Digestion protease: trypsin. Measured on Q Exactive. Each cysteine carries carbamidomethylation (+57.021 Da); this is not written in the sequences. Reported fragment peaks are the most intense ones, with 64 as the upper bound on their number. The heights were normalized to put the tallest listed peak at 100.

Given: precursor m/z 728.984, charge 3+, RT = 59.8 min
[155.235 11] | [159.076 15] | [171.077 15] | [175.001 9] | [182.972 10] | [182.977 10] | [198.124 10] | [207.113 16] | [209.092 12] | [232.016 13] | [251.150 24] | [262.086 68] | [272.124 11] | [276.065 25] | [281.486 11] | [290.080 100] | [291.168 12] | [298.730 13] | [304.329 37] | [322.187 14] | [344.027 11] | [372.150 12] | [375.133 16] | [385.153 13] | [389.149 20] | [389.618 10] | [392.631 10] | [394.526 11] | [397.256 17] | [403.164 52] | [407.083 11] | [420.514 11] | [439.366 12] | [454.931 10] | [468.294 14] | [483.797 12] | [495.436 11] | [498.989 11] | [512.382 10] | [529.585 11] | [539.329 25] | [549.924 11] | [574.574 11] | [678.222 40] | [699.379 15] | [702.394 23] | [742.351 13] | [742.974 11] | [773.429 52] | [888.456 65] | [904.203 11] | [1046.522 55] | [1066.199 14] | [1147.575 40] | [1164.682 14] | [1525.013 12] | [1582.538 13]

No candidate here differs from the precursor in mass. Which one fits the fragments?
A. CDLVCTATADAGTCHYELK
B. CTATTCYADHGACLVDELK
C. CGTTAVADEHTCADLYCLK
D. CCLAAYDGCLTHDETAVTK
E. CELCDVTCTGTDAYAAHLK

Which one? E, CELCDVTCTGTDAYAAHLK. How many b and y ions match? 2 for A, 1 for B, 0 for C, 0 for D and 11 for E.

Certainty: firm, 99%
Explained peaks: 159.076 -> int(TG), 251.150 -> int(HL), 262.086 -> a2, 276.065 -> int(CD), 290.080 -> b2, 322.187 -> int(AHL), 375.133 -> int(CDV), 385.153 -> b3-H2O, 389.149 -> int(LCD), 397.256 -> y3, 403.164 -> b3, 468.294 -> y4, 539.329 -> y5, 678.222 -> b5, 702.394 -> y6, 773.429 -> y7, 888.456 -> y8, 1046.522 -> y10, 1147.575 -> y11